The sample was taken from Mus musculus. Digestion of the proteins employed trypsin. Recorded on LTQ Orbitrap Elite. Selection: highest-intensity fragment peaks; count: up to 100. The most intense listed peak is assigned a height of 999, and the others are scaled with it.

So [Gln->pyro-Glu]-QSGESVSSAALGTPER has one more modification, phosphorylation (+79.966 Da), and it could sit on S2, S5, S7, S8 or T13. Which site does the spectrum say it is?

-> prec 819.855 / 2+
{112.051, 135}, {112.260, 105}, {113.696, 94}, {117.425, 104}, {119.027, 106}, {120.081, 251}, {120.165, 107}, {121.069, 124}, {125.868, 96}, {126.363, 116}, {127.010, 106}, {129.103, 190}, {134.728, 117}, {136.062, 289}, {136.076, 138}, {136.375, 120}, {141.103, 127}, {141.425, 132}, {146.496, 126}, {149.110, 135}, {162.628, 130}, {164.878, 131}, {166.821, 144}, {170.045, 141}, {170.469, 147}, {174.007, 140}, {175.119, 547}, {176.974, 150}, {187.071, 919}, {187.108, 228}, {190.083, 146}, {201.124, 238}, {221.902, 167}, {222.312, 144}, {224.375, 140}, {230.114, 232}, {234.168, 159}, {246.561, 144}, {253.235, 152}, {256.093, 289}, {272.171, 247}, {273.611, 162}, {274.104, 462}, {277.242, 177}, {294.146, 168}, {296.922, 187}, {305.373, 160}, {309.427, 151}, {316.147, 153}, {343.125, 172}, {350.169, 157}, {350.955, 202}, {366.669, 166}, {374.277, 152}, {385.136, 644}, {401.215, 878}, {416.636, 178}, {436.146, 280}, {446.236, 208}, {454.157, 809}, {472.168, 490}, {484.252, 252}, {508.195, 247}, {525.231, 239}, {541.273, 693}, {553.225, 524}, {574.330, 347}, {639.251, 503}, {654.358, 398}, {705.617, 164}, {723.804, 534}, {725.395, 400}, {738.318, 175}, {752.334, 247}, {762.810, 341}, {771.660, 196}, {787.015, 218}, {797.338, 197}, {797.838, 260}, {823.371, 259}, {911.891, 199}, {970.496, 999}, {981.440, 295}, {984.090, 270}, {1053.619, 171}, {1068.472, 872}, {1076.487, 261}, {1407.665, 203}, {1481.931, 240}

Modification at T13 explains y5 at 639.251, y6 at 752.334 and y7 at 823.371; modification at S8 does not. The assignment to T13 agrees with y5 at 639.251, y7 at 823.371 and y9 at 981.440, while the assignment to S7 does not. T13 accounts for b5 at 472.168, y5 at 639.251 and y10 at 1068.472, which S5 cannot do. site: T13 | peptide: [Gln->pyro-Glu]-QSGESVSSAALGT[Phospho]PER.

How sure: near certain
Explained peaks: {"y10-H3PO4": 970.496, "y3": 401.215, "y10": 1068.472, "b5-H2O": 454.157, "y5-H3PO4": 541.273, "b4": 385.136, "y1": 175.119, "b6-H2O": 553.225, "y5": 639.251, "b5": 472.168, "int SGE": 274.104, "y7-H3PO4": 725.395, "y6-H3PO4": 654.358, "y9": 981.440, "b3": 256.093, "y7": 823.371, "y4-H3PO4": 484.252, "y6": 752.334, "int SAA": 230.114}